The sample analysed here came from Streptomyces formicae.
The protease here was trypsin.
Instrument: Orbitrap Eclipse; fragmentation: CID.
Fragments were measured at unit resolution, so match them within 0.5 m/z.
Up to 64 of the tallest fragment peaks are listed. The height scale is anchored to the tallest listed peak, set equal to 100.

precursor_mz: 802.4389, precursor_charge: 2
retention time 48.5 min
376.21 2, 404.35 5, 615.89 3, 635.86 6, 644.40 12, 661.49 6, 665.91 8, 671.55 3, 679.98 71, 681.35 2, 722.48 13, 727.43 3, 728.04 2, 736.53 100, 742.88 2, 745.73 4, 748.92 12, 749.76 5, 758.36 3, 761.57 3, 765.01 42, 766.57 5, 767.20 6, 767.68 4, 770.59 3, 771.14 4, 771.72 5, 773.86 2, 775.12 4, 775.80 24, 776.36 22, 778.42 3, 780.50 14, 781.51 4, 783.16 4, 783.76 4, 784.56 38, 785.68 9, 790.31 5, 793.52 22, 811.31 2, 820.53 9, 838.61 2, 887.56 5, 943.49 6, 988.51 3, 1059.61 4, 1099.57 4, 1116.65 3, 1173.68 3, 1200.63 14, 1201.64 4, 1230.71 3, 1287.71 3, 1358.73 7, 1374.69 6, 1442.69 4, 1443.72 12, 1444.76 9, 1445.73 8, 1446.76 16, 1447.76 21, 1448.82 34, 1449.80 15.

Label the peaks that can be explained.
736.53 b13++; 679.98 b12++; 765.01 b14++; 793.52 p-H2O++; 1200.63 y14; 644.40 b3-NH3; 1358.73 b12; 661.49 b3; 943.49 y12; 887.56 b5; 404.35 b1; 1201.64 y14 13C; 1059.61 b7; 758.36 b4; 1116.65 b8; 1287.71 b11; 1173.68 b9; 988.51 b6; 1230.71 b10; 376.21 a1

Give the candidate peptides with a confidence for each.
- [+304.2071]-VTRPETAGGGGALGG (prob. 0.99)